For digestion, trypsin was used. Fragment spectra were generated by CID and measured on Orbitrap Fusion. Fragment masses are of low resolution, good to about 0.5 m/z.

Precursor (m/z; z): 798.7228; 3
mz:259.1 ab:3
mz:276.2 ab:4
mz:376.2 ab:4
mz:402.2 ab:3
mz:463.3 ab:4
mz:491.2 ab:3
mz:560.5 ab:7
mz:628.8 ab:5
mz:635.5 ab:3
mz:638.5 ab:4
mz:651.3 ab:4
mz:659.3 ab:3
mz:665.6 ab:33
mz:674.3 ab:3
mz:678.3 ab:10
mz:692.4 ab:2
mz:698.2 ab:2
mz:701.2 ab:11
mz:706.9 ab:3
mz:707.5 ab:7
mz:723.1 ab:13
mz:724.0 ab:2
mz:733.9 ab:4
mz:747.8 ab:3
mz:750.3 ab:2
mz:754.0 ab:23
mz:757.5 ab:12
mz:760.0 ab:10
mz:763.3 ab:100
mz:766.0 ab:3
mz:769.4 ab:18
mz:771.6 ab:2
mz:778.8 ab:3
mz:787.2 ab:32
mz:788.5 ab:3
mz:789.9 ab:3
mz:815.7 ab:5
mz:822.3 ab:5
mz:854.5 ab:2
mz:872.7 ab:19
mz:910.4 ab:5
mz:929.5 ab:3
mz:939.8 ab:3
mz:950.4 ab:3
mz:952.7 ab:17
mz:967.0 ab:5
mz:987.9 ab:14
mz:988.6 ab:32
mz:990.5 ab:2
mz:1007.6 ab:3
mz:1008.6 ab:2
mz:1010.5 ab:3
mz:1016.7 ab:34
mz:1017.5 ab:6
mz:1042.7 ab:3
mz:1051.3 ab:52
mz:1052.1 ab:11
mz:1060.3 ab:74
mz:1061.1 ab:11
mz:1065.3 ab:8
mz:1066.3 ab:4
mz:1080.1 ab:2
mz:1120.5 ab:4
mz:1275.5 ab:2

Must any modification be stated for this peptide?
Yes, it carries a TMT 6/10/11-plex tag on the N-terminus and carbamidomethylation on C14.

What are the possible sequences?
{"[TMT6plex]-WPNLIHEPLDQGNC[Carbamidomethyl]AGSWA": "high"}

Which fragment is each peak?
276.2,y2
402.2,y4-H2O
491.2,y5
560.5,b7^2
651.3,y6
665.6,b9^2
723.1,b10^2
771.6,y14^2
787.2,b11^2
815.7,b12^2
822.3,y8
872.7,b13^2
950.4,y9
952.7,b14^2
987.9,b15^2
990.5,b6
1016.7,b16^2
1051.3,b17-H2O^2
1060.3,b17^2
1065.3,y10
1066.3,y10 isotope
1275.5,y12